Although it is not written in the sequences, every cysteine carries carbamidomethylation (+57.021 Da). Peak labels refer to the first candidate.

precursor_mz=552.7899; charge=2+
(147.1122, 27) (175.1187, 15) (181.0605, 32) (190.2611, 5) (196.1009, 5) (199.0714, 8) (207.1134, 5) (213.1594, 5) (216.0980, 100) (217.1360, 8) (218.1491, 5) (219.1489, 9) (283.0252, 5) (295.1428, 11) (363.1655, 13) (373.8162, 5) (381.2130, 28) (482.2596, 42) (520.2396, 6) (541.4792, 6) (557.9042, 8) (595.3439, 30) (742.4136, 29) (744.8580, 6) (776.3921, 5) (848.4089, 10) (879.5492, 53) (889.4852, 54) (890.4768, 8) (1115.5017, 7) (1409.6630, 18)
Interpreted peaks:
147.1122	y1 +K
218.1491	y2 +A
381.2130	y3 +Y
482.2596	y4 +T
595.3439	y5 +I
742.4136	y6 +F
889.4852	y7 +F
216.0980	b2 +SQ
363.1655	b3 +F
199.0714	b2-NH3
295.1428	int. FF
Candidates, best first:
#1 SQFFITYAK: high, 99%
Mods: none | Elemental formula: C54H77N11O14 | Matched intensity: 61% | Backbone bonds with an ion: 7 of 8 | Organism: Caenorhabditis elegans | Measured neutral mass: 1103.565 Da | Residues whose order the peaks leave open: S1-Q2

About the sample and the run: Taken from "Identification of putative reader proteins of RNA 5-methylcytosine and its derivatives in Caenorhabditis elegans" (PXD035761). Origin (species): Caenorhabditis elegans. Recorded for this sample: material: whole worm lysate, RNA bait pulldown; time: gravid adult; medium: NGM plates with E. coli HB101. Proteins were digested with trypsin. Instrument for these spectra: Q Exactive. The peak lists were processed by MaxQuant, which moves fragments of known charge to their 1+ m/z.